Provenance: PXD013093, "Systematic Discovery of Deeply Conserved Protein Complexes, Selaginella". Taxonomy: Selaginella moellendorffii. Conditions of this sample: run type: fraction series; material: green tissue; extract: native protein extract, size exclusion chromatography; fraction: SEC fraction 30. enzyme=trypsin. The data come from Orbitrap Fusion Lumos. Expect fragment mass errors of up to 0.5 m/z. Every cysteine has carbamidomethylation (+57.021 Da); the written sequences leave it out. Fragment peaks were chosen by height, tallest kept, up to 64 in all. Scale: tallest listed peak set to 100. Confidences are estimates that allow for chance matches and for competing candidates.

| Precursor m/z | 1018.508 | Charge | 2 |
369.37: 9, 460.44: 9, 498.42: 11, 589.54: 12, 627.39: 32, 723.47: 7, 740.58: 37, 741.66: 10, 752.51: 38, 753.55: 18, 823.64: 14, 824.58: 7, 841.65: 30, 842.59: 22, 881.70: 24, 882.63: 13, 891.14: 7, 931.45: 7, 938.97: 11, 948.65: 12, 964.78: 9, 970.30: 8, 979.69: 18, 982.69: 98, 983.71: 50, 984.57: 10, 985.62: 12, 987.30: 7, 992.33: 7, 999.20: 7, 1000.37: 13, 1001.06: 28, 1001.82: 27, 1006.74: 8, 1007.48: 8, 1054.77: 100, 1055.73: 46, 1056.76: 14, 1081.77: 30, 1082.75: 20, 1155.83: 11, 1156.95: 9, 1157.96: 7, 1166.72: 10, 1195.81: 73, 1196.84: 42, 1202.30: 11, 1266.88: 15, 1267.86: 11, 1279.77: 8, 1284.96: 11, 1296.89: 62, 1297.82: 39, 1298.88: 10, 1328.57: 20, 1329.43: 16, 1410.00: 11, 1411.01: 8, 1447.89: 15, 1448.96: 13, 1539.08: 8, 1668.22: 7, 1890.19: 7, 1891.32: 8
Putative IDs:
#1 [+42.0106]-VNIEEITNVTEYEELAK | 99%
Mods: acetylation on the N-terminus; Formula: C89H142N20O34; Matched intensity: 75%; Cleavages seen: 13 of 16; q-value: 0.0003; Organism: Selaginella moellendorffii; Measured neutral mass: 2035.001 Da; Order not shown by the fragments: V1-N2, E14-A16
Fragment annotation:
mz,ion
369.37,b3
460.44,y4
498.42,b4
589.54,y5
627.39,b5
723.47,b6-NH3
740.58,b6
741.66,b6 13C
752.51,y6
753.55,y6 13C
823.64,b7-H2O
841.65,b7
881.70,y7
882.63,y7 13C
891.14,y15++
982.69,y8
983.71,y8 13C
1054.77,b9
1055.73,b9 13C
1081.77,y9
1082.75,y9 13C
1155.83,b10
1156.95,b10 13C
1195.81,y10
1196.84,y10 13C
1266.88,b11-H2O
1267.86,b11-H2O 13C
1279.77,y11-NH3
1284.96,b11
1296.89,y11
1297.82,y11 13C
1410.00,y12
1411.01,y12 13C
1447.89,b12
1448.96,b12 13C
1539.08,y13
1890.19,b16
1891.32,b16 13C